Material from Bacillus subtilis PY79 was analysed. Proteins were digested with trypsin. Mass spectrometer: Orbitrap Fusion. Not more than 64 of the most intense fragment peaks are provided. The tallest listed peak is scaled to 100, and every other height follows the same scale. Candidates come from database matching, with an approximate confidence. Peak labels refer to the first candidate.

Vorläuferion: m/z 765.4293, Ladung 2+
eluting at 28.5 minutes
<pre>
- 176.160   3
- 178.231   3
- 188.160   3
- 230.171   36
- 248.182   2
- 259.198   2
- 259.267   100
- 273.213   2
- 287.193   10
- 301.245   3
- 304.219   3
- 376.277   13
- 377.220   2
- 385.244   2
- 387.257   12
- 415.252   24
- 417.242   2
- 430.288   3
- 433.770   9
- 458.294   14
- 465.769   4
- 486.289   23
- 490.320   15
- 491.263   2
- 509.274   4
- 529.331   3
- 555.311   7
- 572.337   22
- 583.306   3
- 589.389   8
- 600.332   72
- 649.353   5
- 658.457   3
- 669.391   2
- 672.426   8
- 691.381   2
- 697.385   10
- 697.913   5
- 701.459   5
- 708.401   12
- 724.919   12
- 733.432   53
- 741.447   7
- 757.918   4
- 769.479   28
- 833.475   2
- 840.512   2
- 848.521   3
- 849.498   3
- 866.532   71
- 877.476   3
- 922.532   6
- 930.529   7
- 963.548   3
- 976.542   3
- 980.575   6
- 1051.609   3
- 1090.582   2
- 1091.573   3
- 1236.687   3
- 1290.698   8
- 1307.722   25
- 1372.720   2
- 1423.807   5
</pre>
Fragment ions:
376.277	y1
490.320	y2
589.389	y3
833.475	y5
417.242	y5++
930.529	y6
465.769	y6++
287.193	b1
415.252	b2
486.289	b3
600.332	b4
697.385	b5
672.426	y4-CH4SO
769.479	y5-CH4SO
385.244	y5-CH4SO++
866.532	y6-CH4SO
433.770	y6-CH4SO++
980.575	y7-CH4SO
1051.609	y8-CH4SO
583.306	b4-NH3
877.476	b7-CH4SO
976.542	b8-CH4SO
1090.582	b9-CH4SO
259.198	a1
387.257	a2
458.294	a3
572.337	a4
669.391	a5
733.432	prec-CH4SO++
230.171	cleaved tag
Proposed peptide: (+229.16)-GQANPPM(+15.99)VNK(+229.16) (0.99)
Modified residues: a TMT 6/10/11-plex tag on the N-terminus, oxidation on M7 and a TMT 6/10/11-plex tag on K10
Formula: C60[13C]8H114N16[15N]2O19S
Monoisotopic mass: 1528.8437 Da
Precursor mass error: +0.2 ppm
Intensity explained: 65%
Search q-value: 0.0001
Protein: Aspartyl/glutamyl-tRNA(Asn/Gln) amidotransferase subunit B (gatB, O30509)
Protein's organism: Bacillus subtilis